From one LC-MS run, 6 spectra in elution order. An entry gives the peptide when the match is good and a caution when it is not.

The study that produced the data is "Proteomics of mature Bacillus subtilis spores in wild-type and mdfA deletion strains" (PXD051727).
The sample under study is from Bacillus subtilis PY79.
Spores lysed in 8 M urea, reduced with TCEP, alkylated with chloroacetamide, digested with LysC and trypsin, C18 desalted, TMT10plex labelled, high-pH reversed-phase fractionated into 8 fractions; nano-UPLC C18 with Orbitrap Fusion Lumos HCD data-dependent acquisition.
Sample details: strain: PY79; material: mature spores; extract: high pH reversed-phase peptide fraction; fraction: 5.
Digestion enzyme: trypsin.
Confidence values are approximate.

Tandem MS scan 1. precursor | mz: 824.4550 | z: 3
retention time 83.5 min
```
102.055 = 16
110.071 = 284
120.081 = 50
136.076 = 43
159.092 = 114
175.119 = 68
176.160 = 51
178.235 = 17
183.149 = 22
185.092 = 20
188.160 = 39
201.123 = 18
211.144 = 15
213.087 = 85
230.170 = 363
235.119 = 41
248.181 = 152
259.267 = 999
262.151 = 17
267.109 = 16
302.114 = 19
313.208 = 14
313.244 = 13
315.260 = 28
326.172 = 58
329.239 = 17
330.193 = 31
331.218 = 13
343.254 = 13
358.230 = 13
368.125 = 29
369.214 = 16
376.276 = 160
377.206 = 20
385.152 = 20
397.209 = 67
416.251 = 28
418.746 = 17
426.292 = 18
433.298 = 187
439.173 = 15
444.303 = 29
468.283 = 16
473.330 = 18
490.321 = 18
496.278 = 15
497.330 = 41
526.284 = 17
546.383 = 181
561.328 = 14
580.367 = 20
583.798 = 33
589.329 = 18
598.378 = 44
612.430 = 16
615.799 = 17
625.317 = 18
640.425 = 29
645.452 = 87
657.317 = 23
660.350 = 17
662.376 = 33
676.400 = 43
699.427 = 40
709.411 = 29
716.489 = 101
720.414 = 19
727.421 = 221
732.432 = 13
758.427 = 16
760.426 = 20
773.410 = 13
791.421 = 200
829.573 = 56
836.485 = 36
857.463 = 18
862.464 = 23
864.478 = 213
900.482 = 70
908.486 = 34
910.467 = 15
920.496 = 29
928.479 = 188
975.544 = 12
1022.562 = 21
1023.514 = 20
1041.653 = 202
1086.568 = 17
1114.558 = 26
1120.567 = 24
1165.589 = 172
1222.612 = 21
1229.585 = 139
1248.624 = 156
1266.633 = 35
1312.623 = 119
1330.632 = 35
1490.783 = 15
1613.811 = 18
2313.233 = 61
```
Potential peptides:
1) [+229.1629]-M[+15.9949]LATEHWDTVPDIAVLGK[+229.1629] at M+1 (0.99)
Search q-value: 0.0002
Fragment assignments: 102.055 -> imm(E), 110.071 -> imm(H), 159.092 -> imm(W), 230.170 -> whole tag, 326.172 -> internal-PDI, 376.276 -> y1, 377.206 -> b1, 397.209 -> internal-PDIA, 426.292 -> b2-CH4SO, 433.298 -> y2, 439.173 -> internal-HWD, 496.278 -> internal-PDIAV, 497.330 -> b3-CH4SO, 546.383 -> y3, 561.328 -> b3, 598.378 -> b4-CH4SO, 645.452 -> y4, 662.376 -> b4, 716.489 -> y5, 727.421 -> b5-CH4SO, 773.410 -> b5-H2O, 791.421 -> b5, 829.573 -> y6, 864.478 -> b6-CH4SO, 900.482 -> a6, 910.467 -> b6-H2O, 928.479 -> b6, 1041.653 -> y8, 1086.568 -> a7, 1114.558 -> b7, 1165.589 -> b8-CH4SO, 1229.585 -> b8, 1266.633 -> b9-CH4SO, 1312.623 -> b9-H2O, 1330.632 -> b9

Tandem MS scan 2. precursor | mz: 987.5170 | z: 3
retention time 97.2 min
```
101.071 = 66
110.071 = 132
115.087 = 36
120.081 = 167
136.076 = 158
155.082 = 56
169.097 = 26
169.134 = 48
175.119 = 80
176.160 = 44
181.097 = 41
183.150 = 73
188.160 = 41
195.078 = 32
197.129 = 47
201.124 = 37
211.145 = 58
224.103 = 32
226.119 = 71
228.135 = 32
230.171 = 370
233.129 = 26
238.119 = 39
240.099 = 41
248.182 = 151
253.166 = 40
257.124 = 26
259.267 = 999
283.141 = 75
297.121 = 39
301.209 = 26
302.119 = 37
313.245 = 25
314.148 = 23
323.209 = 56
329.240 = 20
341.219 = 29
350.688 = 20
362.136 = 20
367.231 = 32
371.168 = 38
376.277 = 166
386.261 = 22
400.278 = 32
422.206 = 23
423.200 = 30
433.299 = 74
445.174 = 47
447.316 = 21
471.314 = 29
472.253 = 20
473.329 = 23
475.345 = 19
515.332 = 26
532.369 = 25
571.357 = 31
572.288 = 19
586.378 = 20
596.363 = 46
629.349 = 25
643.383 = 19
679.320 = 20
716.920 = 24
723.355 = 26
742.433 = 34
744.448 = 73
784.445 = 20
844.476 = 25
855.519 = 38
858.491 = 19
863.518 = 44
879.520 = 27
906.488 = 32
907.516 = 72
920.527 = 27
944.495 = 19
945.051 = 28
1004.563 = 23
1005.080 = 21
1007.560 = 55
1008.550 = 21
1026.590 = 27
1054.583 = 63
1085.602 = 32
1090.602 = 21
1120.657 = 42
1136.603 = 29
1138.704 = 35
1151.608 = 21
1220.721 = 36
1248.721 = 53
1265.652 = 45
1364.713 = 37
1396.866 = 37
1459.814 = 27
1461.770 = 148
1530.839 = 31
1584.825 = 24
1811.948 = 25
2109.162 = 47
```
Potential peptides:
1) [+229.1629]-AVSVTGYFPALQEEETYTFYGK[+229.1629] at M+2 (0.95)
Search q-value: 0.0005
Fragment assignments: 101.071 -> imm(Q), 120.081 -> imm(F), 136.076 -> imm(Y), 230.171 -> whole tag, 301.209 -> b1, 376.277 -> y1, 400.278 -> b2, 433.299 -> y2, 586.378 -> b4, 596.363 -> y3, 744.448 -> b6, 844.476 -> y5, 879.520 -> a7, 907.516 -> b7, 1026.590 -> a8, 1054.583 -> b8

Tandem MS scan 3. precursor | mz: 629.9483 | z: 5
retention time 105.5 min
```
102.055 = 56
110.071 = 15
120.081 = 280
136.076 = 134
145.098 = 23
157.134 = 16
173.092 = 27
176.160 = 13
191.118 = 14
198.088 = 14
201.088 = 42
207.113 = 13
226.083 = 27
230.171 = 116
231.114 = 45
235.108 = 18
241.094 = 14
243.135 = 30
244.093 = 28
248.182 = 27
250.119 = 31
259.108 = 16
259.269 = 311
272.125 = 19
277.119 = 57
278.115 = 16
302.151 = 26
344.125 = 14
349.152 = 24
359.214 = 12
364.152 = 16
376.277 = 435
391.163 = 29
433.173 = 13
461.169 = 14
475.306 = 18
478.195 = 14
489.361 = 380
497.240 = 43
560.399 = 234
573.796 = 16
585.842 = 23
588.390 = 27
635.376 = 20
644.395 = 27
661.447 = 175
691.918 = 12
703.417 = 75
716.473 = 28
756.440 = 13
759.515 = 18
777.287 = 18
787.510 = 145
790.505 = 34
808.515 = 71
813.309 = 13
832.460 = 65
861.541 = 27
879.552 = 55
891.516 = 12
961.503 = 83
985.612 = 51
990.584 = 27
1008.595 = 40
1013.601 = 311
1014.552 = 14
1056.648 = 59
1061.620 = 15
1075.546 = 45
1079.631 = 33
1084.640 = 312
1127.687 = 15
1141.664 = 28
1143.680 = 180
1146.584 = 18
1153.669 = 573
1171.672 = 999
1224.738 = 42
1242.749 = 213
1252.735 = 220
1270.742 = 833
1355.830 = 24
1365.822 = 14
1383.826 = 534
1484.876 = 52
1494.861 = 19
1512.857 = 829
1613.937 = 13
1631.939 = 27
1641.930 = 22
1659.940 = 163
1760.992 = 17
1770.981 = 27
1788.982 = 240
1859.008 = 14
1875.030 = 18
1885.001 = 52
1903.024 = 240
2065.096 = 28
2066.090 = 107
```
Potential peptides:
1) [+229.1629]-EK[+229.1629]APEASVLEFENYAEAFTALK[+229.1629] at M+1 (0.99)
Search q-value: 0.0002
Fragment assignments: 102.055 -> imm(E), 120.081 -> imm(F), 136.076 -> imm(Y), 145.098 -> internal-TA-CO, 173.092 -> internal-TA, 201.088 -> internal-EA, 207.113 -> internal-YA-CO, 226.083 -> internal-EN-H2O, 230.171 -> whole tag, 235.108 -> internal-YA, 243.135 -> internal-LE, 244.093 -> internal-EN, 250.119 -> internal-NY-CO, 259.108 -> internal-EF-H2O, 272.125 -> internal-AEA, 277.119 -> internal-EF, 278.115 -> internal-NY, 349.152 -> internal-NYA, 359.214 -> b1, 364.152 -> internal-YAE, 376.277 -> y1, 391.163 -> internal-FEN, 478.195 -> internal-ENYA, 489.361 -> y2, 560.399 -> y3, 661.447 -> y4, 716.473 -> b2, 759.515 -> a3, 787.510 -> b3, 790.505 -> y5-H2O, 808.515 -> y5, 861.541 -> y6-H2O, 879.552 -> y6, 985.612 -> a5, 990.584 -> y7-H2O, 1008.595 -> y7, 1013.601 -> b5, 1056.648 -> a6, 1061.620 -> y8-H2O, 1079.631 -> y8, 1084.640 -> b6, 1143.680 -> a7, 1153.669 -> b7-H2O, 1171.672 -> b7, 1242.749 -> a8, 1252.735 -> b8-H2O, 1270.742 -> b8, 1355.830 -> a9, 1365.822 -> b9-H2O, 1383.826 -> b9, 1494.861 -> b10-H2O, 1631.939 -> a11, 1641.930 -> b11-H2O, 1659.940 -> b11, 1760.992 -> a12, 1770.981 -> b12-H2O, 1788.982 -> b12, 1875.030 -> a13, 1885.001 -> b13-H2O, 1903.024 -> b13, 2066.090 -> b14

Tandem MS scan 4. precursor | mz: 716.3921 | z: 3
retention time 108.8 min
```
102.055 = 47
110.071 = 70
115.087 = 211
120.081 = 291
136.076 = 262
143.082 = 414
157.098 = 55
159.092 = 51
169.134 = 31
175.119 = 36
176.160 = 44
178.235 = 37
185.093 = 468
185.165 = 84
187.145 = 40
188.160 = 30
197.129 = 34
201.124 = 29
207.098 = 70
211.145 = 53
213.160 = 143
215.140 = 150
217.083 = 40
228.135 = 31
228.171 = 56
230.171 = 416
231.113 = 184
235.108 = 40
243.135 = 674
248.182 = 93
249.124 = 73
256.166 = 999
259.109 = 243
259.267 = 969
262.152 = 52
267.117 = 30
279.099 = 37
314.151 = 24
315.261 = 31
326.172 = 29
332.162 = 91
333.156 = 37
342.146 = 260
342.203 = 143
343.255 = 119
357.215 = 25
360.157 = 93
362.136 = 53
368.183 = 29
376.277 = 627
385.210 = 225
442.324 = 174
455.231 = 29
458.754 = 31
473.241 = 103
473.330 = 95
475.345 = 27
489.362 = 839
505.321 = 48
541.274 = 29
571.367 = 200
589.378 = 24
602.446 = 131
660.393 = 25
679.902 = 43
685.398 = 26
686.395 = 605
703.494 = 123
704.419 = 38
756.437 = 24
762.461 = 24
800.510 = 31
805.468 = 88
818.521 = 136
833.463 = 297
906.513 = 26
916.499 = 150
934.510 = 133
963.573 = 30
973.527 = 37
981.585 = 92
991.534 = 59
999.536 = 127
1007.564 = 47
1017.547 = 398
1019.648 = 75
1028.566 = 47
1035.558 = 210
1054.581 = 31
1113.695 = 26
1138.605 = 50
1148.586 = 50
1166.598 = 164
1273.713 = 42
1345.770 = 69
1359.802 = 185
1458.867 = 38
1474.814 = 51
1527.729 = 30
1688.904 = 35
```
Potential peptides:
1) [+229.1629]-LVEN[+0.9840]FTTMYDTILK[+229.1629] (0.99)
Error: -4.3 ppm | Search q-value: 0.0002
Fragment assignments: 102.055 -> imm(E), 120.081 -> imm(F), 136.076 -> imm(Y), 230.171 -> whole tag, 315.261 -> a1, 343.255 -> b1, 376.277 -> y1, 442.324 -> b2, 489.362 -> y2, 571.367 -> b3, 602.446 -> y3, 686.395 -> b4, 703.494 -> y4, 800.510 -> y5-H2O, 805.468 -> a5, 818.521 -> y5, 833.463 -> b5, 906.513 -> a6, 916.499 -> b6-H2O, 934.510 -> b6, 963.573 -> y6-H2O, 981.585 -> y6, 1007.564 -> a7, 1017.547 -> b7-H2O, 1035.558 -> b7, 1138.605 -> a8, 1148.586 -> b8-H2O, 1166.598 -> b8, 1527.729 -> b11-H2O

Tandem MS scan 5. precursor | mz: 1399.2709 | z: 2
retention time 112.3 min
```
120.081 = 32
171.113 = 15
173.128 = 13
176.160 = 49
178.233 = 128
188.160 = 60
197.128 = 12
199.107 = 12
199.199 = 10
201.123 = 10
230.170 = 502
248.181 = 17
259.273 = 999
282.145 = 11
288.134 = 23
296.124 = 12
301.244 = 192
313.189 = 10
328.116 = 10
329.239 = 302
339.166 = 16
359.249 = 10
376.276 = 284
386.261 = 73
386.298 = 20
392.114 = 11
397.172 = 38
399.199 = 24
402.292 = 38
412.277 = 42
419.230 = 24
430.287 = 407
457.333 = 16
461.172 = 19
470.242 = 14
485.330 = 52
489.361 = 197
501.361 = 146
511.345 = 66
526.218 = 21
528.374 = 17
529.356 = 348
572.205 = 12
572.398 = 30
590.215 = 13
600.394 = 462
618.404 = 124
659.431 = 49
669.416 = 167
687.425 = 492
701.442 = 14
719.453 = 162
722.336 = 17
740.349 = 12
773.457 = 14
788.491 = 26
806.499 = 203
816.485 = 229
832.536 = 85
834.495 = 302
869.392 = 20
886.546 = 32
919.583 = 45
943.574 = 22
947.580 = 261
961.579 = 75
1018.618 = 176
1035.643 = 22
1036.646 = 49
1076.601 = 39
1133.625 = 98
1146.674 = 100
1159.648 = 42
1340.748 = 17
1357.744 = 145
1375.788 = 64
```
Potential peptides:
1) [+229.1629]-VTVASFIAQLDPTM[+15.9949]DELTEIK[+229.1629] at M+2 (0.98)
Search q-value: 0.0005
Fragment assignments: 120.081 -> imm(F), 171.113 -> internal-VA, 173.128 -> internal-TV-CO, 199.107 -> internal-PT, 201.123 -> internal-TV, 230.170 -> whole tag, 301.244 -> a1, 313.189 -> internal-IAQ, 329.239 -> b1, 359.249 -> y1-NH3, 376.276 -> y1, 392.114 -> internal-M[+15.9949]DE, 402.292 -> a2, 412.277 -> b2-H2O, 419.230 -> internal-ASFI, 430.287 -> b2, 461.172 -> internal-DPTM[+15.9949], 489.361 -> y2, 501.361 -> a3, 511.345 -> b3-H2O, 529.356 -> b3, 572.398 -> a4, 590.215 -> internal-PTM[+15.9949]DE, 600.394 -> b4, 618.404 -> y3, 659.431 -> a5, 669.416 -> b5-H2O, 687.425 -> b5, 701.442 -> y4-H2O, 719.453 -> y4, 806.499 -> a6, 816.485 -> b6-H2O, 832.536 -> y5, 834.495 -> b6, 919.583 -> a7, 943.574 -> y6-H2O, 947.580 -> b7, 961.579 -> y6, 1018.618 -> b8, 1076.601 -> y7, 1146.674 -> b9, 1159.648 -> y8-CH4SO, 1357.744 -> y10-CH4SO

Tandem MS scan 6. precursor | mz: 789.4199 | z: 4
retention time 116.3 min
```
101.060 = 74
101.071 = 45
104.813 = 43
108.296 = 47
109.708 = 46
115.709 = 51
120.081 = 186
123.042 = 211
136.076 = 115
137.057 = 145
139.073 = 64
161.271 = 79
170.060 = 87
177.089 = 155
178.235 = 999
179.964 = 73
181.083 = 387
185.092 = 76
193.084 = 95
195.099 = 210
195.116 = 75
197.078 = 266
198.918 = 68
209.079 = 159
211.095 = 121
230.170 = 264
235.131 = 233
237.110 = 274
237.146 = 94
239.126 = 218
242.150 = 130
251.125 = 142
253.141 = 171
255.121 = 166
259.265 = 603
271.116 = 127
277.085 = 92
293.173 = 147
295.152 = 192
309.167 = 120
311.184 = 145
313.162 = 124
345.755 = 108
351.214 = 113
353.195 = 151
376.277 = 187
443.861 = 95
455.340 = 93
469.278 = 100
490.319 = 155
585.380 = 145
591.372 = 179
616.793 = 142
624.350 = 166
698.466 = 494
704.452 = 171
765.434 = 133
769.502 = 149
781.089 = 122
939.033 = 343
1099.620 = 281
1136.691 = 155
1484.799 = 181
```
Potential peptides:
1) [+229.1629]-IELIASENFVSEAVM[+15.9949]EAQ[+0.9840]GSVLTNK[+229.1629] (0.45)
2) [+229.1629]-IELIASENFVSEAVM[+15.9949]EAQGSVLTNK[+229.1629] at M+1 (0.25)
3) [+229.1629]-IELIASEN[+0.9840]FVSEAVM[+15.9949]EAQGSVLTNK[+229.1629] (0.15)
Deamidation and a 13C precursor both add about 1 Da.
Fragment assignments for the leading candidate: 120.081 -> imm(F), 230.170 -> whole tag, 376.277 -> y1, 490.319 -> y2, 585.380 -> b3, 591.372 -> y3, 698.466 -> b4, 704.452 -> y4, 769.502 -> b5, 1099.620 -> b8